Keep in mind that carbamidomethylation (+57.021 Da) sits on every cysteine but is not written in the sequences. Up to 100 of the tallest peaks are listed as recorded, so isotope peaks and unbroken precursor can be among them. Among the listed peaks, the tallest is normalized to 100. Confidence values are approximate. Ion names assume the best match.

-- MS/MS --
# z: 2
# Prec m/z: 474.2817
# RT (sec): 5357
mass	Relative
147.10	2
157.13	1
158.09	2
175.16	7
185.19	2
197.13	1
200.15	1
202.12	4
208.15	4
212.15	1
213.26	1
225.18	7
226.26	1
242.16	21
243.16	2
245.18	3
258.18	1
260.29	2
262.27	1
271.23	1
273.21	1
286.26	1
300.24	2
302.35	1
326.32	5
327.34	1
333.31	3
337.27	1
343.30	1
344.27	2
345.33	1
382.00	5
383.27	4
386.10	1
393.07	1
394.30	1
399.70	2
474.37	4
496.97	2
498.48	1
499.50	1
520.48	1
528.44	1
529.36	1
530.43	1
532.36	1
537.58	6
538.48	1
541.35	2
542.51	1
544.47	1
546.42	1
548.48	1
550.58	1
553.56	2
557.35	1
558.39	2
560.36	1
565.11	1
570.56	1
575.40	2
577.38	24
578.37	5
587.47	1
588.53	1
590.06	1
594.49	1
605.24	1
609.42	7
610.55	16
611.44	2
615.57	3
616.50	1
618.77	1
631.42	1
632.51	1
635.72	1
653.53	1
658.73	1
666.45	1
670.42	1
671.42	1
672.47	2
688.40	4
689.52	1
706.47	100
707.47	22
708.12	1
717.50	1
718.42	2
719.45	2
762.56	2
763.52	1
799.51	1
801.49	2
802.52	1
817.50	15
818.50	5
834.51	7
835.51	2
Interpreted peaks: 260.29 = y2; 577.38 = y5; 706.47 = y6; 834.51 = y7; 242.16 = b2; 817.50 = y7-NH3; 225.18 = b2-NH3; 578.37 = y5 M+1; 707.47 = y6 M+1; 818.50 = y7-NH3 M+1; 835.51 = y7 M+1
Peptide call: LQEGIFLK
Match probability: 0.99
Modifications: none
Elemental formula: C45H74N10O12
Bonds covered: 4 of 7

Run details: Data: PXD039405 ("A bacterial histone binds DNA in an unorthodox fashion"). Recorded for this sample: organism: Bdellovibrio bacteriovorus; material: cells; extract: sucrose gradient top fraction (soluble cytosolic proteins); method: LTQ Orbitrap Velos, CID, 120 min stepped gradient. The peptides result from digestion with trypsin. Fragmented by CID. Fragment masses are of low resolution, good to about 0.5 m/z.